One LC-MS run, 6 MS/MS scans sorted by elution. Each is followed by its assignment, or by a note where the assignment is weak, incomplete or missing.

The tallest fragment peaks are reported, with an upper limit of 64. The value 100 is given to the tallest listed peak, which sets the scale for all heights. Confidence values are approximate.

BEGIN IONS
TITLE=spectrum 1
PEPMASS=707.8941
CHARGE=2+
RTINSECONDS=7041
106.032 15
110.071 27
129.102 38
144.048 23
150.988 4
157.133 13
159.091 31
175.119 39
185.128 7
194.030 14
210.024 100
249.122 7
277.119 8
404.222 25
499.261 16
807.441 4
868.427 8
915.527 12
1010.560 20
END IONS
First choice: ARGVDVLIADTAGR with an M+1 precursor
Reliability: 60%
Lower-ranked matches: other [40%]
Assigned peaks: 175.119 is y1+; 404.222 is y4+; 1010.560 is b10+; 499.261 is b5+; 915.527 is y9+

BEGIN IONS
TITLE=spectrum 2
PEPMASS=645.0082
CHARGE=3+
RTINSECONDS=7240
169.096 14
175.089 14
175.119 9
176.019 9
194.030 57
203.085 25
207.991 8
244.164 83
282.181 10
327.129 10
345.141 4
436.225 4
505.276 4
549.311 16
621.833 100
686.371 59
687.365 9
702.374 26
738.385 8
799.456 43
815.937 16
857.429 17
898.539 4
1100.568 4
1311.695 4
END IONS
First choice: MAVNLSTVQLHHSELPR with an M+1 precursor
Reliability: 90%
Assigned peaks: 702.374 is y12++; 203.085 is b2+; 815.937 is y14++; 175.089 is a2+; 175.119 is y1+; 738.385 is y6+

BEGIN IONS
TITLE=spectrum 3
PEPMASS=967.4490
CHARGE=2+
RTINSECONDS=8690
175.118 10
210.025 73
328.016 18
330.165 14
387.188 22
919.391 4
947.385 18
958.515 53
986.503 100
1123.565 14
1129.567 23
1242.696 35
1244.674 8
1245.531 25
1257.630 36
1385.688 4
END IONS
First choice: TLDYMDAHPEC[Carbamidomethyl]GVLGVR with an M+1 precursor
Reliability: 90%
Assigned peaks: 986.503 is y9+; 947.385 is b8+; 1123.565 is y10+; 330.165 is b3+; 175.118 is y1+; 919.391 is a8+
Another precursor seems to contribute: GATGMMQGAGNPSAAINMVR (2+, m/z 967.46): 958.515 is y9+; 1129.567 is y11+; 1257.630 is y13+; 1385.688 is y14+

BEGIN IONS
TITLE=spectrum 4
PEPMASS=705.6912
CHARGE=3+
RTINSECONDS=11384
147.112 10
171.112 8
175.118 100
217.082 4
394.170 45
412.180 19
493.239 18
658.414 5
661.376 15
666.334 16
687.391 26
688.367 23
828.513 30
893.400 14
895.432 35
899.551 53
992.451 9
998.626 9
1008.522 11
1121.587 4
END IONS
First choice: QGVATYTGDVIITQGSMMIK with an M+2 precursor
Reliability: 90%
Assigned peaks: 895.432 is y8+; 666.334 is y6+; 893.400 is b9+; 1008.522 is y9+; 147.112 is y1+; 992.451 is b10+; 1121.587 is y10+

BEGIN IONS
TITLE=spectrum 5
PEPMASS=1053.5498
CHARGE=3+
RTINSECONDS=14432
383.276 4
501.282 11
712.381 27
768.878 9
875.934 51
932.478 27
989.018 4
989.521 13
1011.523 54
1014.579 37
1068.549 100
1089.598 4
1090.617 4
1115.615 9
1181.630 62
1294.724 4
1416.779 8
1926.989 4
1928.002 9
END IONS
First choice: RLIKNDFMAAFNDVDLILGPTTPNPAWK with an M+1 precursor
Reliability: 80%
Lower-ranked matches: RLVKNDFMAAFNEVDIILGPTTPNPAWK with an M+1 precursor [10%]
Assigned peaks for the first candidate: 1068.549 is y10+; 1181.630 is y11+; 1011.523 is y9+; 875.934 is b15++; 932.478 is b16++; 712.381 is y6+; 989.521 is b17++ 13C; 501.282 is y4+; 768.878 is b13++; 1089.598 is b9+; 989.018 is b17++; 1294.724 is y12+; 383.276 is b3+

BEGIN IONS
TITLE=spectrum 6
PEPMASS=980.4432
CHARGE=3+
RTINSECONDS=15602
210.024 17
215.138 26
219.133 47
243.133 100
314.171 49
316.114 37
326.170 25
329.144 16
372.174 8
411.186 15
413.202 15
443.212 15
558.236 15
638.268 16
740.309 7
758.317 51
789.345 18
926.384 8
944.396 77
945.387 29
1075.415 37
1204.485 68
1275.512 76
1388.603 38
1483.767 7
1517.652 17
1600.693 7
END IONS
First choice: EGELEEAWMEALETLESMQAELEALS with an M+1 precursor
Reliability: 75%
Lower-ranked matches: EGELEEAWMEALETLEAM[Oxidation]QAELEALS with an M+1 precursor [10%]
Assigned peaks for the first candidate: 243.133 is internal EL; 944.396 is b8+; 1275.512 is b11+; 1204.485 is b10+; 758.317 is b7+; 314.171 is internal EAL; 219.133 is y2+; 1388.603 is b12+; 316.114 is b3+; 215.138 is internal TL; 1517.652 is b13+; 329.144 is internal QAE; 443.212 is internal LEEA; 558.236 is b5+; 411.186 is b4-H2O+; 372.174 is internal ELE; 926.384 is b8-H2O+; 1600.693 is b14-H2O+; 740.309 is b7-H2O+

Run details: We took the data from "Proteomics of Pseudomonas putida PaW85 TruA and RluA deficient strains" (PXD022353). Biological source: Pseudomonas putida KT2440. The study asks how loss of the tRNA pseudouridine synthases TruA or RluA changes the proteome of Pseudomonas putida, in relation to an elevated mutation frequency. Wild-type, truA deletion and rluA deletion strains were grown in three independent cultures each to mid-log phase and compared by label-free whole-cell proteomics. Experimental condition: strain: PaW85 (KT2440 isogenic); material: whole cells; genotype: rluA deletion; medium: M9 glucose + casamino acids; time: mid-log phase. Proteins were digested with trypsin. These spectra were measured on LTQ Orbitrap XL.